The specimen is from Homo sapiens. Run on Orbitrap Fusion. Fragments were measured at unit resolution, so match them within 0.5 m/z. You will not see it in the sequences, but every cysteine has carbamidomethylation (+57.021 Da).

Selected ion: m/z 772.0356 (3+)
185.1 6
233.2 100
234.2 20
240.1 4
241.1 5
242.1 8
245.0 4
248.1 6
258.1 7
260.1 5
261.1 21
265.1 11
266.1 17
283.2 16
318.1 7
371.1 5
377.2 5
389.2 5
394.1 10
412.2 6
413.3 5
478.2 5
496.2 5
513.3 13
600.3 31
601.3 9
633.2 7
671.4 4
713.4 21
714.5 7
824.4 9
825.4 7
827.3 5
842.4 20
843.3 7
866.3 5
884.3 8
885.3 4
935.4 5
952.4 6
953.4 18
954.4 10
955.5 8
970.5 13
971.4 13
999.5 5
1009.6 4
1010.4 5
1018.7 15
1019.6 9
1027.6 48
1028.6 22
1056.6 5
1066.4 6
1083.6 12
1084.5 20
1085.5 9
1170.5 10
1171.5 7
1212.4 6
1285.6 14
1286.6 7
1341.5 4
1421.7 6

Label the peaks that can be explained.
- 283.2: y2
- 412.2: y3
- 513.3: y4
- 600.3: y5
- 713.4: y6
- 842.4: y7
- 970.5: y8
- 1083.6: y9
- 1170.5: y10
- 1285.6: y11
- 1421.7: y12
- 1027.6: y18++
- 1084.5: y19++
- 261.1: b2
- 318.1: b3
- 265.1: y2-H2O
- 266.1: y2-NH3
- 394.1: y3-H2O
- 496.2: y4-NH3
- 953.4: y8-NH3
- 1066.4: y9-NH3
- 1018.7: y18-H2O++
- 233.2: a2
- 377.2: a4
- 824.4: y7-H2O or y14-H2O++
- 601.3: y5 iso1
- 714.5: y6 iso1
- 843.3: y7 iso1
- 954.4: y8-NH3 iso1
- 1171.5: y10 iso1
- 1286.6: y11 iso1

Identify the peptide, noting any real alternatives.
FLGSDEEDK[Label:13C(6)15N(2)]DSLQELSTEQK[Label:13C(6)15N(2)] (secure)

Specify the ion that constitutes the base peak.
m/z 233.2 is identified as a2, representing the first 2 residues (FL), charge 1+, minus CO.

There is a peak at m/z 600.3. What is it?
m/z 600.3 represents y5, namely the last 5 residues (STEQK), charge 1+.

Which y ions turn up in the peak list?
y2, y3, y4, y5, y6, y7, y8, y9, y10, y11, y12, y18 and y19.

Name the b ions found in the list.
b2 and b3.